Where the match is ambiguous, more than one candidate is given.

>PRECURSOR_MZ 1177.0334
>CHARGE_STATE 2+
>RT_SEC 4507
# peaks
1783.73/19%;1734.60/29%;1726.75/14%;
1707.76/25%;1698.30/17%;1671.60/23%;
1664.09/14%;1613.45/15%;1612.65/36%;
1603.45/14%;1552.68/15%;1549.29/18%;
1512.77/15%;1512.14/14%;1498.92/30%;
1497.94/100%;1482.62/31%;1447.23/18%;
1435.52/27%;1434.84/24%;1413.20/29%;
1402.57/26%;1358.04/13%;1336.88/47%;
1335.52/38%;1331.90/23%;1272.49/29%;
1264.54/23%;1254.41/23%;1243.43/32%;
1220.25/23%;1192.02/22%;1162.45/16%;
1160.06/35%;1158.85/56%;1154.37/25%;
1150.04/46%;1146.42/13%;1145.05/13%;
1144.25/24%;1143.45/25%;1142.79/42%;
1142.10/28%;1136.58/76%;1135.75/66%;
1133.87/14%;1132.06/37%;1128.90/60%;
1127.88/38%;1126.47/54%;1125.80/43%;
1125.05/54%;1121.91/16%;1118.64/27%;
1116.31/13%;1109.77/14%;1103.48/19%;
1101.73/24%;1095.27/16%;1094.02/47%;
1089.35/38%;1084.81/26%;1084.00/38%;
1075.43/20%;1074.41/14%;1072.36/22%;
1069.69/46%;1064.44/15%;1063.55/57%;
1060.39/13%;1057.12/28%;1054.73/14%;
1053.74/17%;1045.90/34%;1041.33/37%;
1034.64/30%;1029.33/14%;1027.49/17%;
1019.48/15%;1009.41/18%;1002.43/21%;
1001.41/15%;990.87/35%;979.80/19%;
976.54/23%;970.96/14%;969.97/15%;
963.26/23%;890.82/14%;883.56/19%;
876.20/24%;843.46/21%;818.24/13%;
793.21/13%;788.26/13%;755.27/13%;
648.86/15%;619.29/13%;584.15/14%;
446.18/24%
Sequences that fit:
- NLGAGDVNNYAQM(+15.99)IDDAEGLEK | 0.99
Mods: oxidation on M13
Mass error: -0.7 ppm
Bonds covered: 9 of 21
Measured neutral mass: 2352.052 Da
Fragment annotation:
y4	446.18
y8	876.20
b10-NH3	1001.41
y20 2+	1063.55
b11-NH3	1072.36
b11	1089.35
y10	1136.58
y11	1264.54
y12	1335.52
y14	1612.65
y14 isotope	1613.45
b16	1707.76
y15	1726.75

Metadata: The protein sample was treated with trypsin for digestion. Fragmented using CID. Fragments were measured at unit resolution, so match them within 0.5 m/z.